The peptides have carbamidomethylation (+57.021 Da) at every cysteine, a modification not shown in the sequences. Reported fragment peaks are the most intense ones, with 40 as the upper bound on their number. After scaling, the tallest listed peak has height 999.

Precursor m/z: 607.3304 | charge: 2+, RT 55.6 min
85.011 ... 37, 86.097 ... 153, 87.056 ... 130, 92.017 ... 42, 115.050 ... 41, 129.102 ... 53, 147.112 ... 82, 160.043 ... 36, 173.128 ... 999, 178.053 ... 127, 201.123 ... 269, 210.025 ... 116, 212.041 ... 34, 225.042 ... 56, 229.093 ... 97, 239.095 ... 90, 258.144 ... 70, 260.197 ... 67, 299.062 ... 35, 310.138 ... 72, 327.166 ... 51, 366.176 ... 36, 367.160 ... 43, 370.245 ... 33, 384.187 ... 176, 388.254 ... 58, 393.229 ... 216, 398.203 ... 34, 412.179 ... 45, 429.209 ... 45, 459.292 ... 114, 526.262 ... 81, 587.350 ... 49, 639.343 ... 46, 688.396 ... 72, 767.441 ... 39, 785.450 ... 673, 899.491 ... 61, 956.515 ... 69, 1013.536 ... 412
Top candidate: SLGGNPTQAQLK (0.99)
Molecular formula: C51H88N16O18; Calculated mass: 1212.6463 Da; Precursor error: -0.0 ppm; Intensity explained: 82%; Backbone bonds with an ion: 10 of 11; Observed mass: 1212.646 Da; Order taken from the database: S1-L2
Fragment assignments: 147.112: y1 | 260.197: y2 | 388.254: y3 | 459.292: y4 | 587.350: y5 | 688.396: y6 | 785.450: y7 | 393.229: y7²⁺ | 899.491: y8 | 956.515: y9 | 1013.536: y10 | 201.123: b2 | 258.144: b3 | 429.209: b5 | 526.262: b6 | 129.102: y1-H2O | 370.245: y3-H2O | 767.441: y7-H2O | 412.179: b5-NH3 | 173.128: a2 | 115.050: int GG | 229.093: int GGN | 327.166: int PTQ | 398.203: int PTQA | 639.343: int PTQAQL | 86.097: imm(L/I) | 87.056: imm(N)

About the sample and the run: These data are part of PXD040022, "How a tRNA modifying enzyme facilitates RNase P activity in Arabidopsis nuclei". The biological source of the sample is Nicotiana benthamiana. Sample conditions: material: leaves; extract: immunoprecipitation. Proteolysis: trypsin. Spectra were acquired on Q Exactive.